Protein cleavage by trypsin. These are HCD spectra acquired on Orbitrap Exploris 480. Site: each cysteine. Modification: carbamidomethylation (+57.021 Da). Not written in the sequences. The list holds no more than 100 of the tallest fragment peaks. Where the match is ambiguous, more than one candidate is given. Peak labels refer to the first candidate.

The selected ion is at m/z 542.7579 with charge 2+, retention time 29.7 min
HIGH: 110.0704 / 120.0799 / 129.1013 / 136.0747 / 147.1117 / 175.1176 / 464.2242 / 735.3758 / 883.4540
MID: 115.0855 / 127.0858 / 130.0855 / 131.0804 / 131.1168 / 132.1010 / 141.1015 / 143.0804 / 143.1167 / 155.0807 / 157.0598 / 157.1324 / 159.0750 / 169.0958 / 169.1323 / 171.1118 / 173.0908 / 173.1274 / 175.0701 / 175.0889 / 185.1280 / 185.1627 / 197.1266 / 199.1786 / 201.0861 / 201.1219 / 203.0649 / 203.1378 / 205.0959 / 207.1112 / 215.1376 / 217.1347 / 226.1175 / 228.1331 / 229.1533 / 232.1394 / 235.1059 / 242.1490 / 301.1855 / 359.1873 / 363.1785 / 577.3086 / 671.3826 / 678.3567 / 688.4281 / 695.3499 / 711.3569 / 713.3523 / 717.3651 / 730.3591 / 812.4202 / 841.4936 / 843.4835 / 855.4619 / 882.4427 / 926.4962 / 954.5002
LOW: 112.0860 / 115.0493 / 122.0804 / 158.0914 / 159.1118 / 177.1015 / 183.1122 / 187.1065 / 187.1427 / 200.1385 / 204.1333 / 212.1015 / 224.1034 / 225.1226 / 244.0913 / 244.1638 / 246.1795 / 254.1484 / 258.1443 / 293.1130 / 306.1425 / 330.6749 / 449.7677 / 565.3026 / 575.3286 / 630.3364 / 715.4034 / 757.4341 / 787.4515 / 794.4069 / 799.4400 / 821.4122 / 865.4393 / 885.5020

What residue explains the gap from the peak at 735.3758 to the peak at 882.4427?
Between the peaks lies a gap of 147.0669, matching phenylalanine (F), for which the residue mass is 147.0684.

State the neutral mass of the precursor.
Take the m/z, subtract 1.00728, multiply what remains by 2, and you get 1083.501 Da.

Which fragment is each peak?
y1 = 175.1176; y2 = 232.1394; y3 = 363.1785; y4 = 464.2242; y5 = 577.3086; y6 = 678.3567; y7 = 735.3758; y8 = 882.4427; b2 = 203.0649; y1-NH3 = 158.0914; y6-H2O^2+ = 330.6749; y7-H2O = 717.3651; y7-H2O^2+ = 359.1873; a2 = 175.0701; int. FGT = 306.1425; imm. R-NH3 = 112.0860; imm. F = 120.0799

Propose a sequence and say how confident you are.
SDFGTLTMGR, probability 0.99

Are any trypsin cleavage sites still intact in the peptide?
The peptide contains none.

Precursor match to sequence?
Computed m/z 542.7582, giving -0.6 ppm error.

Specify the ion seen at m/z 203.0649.
The signal at m/z 203.0649 is annotated b2: the first 2 residues (SD), charge 1+.